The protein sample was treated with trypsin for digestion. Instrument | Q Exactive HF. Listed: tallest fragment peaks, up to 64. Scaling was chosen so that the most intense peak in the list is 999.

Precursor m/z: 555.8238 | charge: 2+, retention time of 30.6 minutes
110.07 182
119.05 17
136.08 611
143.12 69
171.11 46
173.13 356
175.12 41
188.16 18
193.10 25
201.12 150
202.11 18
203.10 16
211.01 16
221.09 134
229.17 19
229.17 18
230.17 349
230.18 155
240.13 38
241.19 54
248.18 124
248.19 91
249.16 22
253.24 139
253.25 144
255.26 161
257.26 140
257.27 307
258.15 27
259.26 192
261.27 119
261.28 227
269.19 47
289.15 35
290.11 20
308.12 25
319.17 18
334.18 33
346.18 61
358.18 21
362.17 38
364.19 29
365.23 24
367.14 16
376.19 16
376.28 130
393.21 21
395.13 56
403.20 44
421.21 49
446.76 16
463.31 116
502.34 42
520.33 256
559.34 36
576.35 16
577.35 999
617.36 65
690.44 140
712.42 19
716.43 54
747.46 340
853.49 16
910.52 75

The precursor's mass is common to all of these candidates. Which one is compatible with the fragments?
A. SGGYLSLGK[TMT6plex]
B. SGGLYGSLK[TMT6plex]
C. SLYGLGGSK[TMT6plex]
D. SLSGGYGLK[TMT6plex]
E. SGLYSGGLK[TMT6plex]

Chosen: C (SLYGLGGSK[TMT6plex]). How many b and y ions does each candidate match? 1 for A, 1 for B, 10 for C, 3 for D and 5 for E.

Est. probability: 0.99
Fragment assignments: 376.28 y1, 463.31 y2, 520.33 y3, 577.35 y4, 690.44 y5, 747.46 y6, 910.52 y7, 201.12 b2, 364.19 b3, 421.21 b4, 559.34 y4-H2O, 365.23 y6-H2O²⁺, 446.76 y7-H2O²⁺, 346.18 b3-H2O, 403.20 b4-H2O, 173.13 a2, 393.21 a4, 143.12 int. GL-CO, 171.11 int. GL, 193.10 int. YG-CO, 221.09 int. YG, 334.18 int. LYG, 136.08 imm Y, 230.17 intact tag